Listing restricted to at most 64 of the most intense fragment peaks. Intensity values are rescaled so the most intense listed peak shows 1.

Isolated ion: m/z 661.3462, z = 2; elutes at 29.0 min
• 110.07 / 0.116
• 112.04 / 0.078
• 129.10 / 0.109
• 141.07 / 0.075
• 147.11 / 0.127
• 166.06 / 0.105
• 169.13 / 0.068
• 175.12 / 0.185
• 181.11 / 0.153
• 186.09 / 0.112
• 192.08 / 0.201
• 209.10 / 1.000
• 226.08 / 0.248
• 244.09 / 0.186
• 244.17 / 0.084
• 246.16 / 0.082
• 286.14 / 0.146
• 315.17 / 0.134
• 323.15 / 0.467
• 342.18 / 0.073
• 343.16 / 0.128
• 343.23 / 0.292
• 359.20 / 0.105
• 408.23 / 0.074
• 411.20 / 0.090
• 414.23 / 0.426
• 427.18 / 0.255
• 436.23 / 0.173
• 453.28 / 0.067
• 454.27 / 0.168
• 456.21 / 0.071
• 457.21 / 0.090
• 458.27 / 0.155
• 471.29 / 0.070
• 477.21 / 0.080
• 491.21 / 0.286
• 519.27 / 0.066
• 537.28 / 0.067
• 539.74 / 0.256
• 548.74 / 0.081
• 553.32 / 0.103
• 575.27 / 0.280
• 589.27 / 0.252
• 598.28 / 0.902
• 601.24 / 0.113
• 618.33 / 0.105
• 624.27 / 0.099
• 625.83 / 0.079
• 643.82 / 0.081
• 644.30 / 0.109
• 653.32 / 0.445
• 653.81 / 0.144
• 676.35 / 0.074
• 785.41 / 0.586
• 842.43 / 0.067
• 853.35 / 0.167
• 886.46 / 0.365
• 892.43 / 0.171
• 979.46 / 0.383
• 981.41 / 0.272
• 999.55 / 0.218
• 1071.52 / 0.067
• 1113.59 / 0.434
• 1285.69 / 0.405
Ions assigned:
m/z 175.12: y1
m/z 359.20: y3
m/z 458.27: y4
m/z 785.41: y7
m/z 886.46: y8
m/z 999.55: y9
m/z 1113.59: y10
m/z 625.83: y11^2+
m/z 209.10: b2
m/z 323.15: b3
m/z 436.23: b4
m/z 537.28: b5
m/z 342.18: y3-NH3
m/z 519.27: b5-H2O
m/z 181.11: a2
m/z 408.23: a4
m/z 110.07: immonium H
Leading candidate: AHNITPTEVPSR
Estimated confidence: 0.99
Next best: none close
Mods: none
Chemical formula: C56H92N18O19
Calculated mass: 1320.6786 Da
Intensity explained: 34%
Bonds covered: 8 of 11
Species: Phaffia rhodozyma
Observed mass: 1320.678 Da

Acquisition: The sample under study is from Phaffia rhodozyma. Experimental condition: strain: CBS 6938; genotype: wild type; material: cells; time: 12 h culture; extract: K-ε-GG ubiquitin remnant peptide enrichment. The protease here was trypsin. Recorded with HCD fragmentation (instrument: Q Exactive HF-X).